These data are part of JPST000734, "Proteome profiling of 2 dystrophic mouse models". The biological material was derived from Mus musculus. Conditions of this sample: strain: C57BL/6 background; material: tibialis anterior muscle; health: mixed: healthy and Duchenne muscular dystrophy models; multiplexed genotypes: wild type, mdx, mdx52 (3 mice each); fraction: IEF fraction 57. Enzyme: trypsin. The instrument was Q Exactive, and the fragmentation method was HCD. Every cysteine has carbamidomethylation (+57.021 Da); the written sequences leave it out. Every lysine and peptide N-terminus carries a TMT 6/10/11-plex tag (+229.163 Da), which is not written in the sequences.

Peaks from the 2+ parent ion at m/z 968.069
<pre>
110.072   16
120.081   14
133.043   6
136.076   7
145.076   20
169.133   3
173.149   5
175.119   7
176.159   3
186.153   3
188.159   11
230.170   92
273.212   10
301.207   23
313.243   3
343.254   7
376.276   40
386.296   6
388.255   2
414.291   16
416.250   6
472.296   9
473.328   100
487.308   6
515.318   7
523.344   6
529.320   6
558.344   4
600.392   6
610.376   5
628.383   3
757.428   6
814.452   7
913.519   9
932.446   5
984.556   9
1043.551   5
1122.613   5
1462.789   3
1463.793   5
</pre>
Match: LEGVEGVAHIIDPK, almost certain
Formula: C82[13C]8H149N19[15N]2O25 | Calculated mass: 1934.1243 Da | Matched intensity: 62% | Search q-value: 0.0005 | Protein: Cytoplasmic dynein 1 heavy chain 1 (Dync1h1, Q9JHU4) | Location: 2242-2255 | Order not fixed by the main ion series: H9-D12
Interpreted peaks: y1 = 376.276, y2 = 473.328, b1 = 343.254, b2 = 472.296, b3 = 529.320, b4 = 628.383, b5 = 757.428, b6 = 814.452, b7 = 913.519, b8 = 984.556, b4-H2O = 610.376, a4 = 600.392, Imm-H = 110.072, whole tag = 230.170